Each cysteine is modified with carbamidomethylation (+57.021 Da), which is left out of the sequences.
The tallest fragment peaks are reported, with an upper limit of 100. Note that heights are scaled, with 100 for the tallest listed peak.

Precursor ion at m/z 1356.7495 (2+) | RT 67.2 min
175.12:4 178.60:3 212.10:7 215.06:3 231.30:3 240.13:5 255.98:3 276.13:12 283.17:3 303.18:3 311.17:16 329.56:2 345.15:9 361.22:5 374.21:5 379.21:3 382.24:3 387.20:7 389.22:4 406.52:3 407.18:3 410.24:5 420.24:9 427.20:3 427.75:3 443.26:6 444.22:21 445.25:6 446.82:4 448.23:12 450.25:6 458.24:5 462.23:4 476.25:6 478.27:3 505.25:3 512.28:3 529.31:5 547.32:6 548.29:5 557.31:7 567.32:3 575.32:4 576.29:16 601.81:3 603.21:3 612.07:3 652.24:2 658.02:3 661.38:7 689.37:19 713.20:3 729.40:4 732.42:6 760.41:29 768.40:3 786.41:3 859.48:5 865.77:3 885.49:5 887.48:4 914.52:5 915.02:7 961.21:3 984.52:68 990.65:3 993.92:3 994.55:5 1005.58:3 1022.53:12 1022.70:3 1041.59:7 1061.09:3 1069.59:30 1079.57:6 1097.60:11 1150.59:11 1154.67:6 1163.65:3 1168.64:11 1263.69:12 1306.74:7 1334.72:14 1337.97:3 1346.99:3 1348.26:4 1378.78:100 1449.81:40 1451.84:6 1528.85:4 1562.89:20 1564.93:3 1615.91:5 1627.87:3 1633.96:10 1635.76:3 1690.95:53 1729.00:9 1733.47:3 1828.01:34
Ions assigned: y1 = 175.12, int(PN) = 212.10, b3 = 276.13, y3 = 303.18, int(VPN) = 311.17, a4 = 361.22, y4 = 374.21, int(HGAL) = 379.21, b4 = 389.22, int(VPNV) = 410.24, y5 = 445.25, int(PNVH) = 448.23, b5-H2O = 458.24, b5 = 476.25, int(PNVHG) = 505.25, a6 = 547.32, b6-H2O = 557.31, b6 = 575.32, int(PNVHGA) = 576.29, y9 = 729.40, b8-H2O = 768.40, b8 = 786.41, b9 = 885.49, y11 = 887.48, y21++ = 914.52, y21++ isotope = 915.02, y12 = 984.52, b10 = 1022.53, y24-NH3++ = 1061.09, y24++ = 1069.59, b11 = 1079.57, y13 = 1097.60, b12 = 1150.59, y14 = 1168.64, b13 = 1263.69, b14 = 1334.72, y16 = 1378.78, y17 = 1449.81, y18 = 1562.89, y20 = 1690.95, y21 = 1828.01
Rank 1: AFGLSVPNVHGALAPLAIPSAAAAAAAAGR 99%
Molecular formula: C122H198N36O34; Bonds covered: 20 of 29; Precursor neutral mass: 2711.484 Da; Order taken from the database: A1-G3, P7-N8, P15-L16, S20-A21, A28-G29

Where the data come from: Taxonomy: Homo sapiens. Experimental condition: clinical group: histologically normal; time: adult; material: monocytes; extract: basic reversed-phase peptide fractionation; method: basic reversed-phase fractionation, LTQ Orbitrap Elite; fraction: 06. Fragmentation | HCD.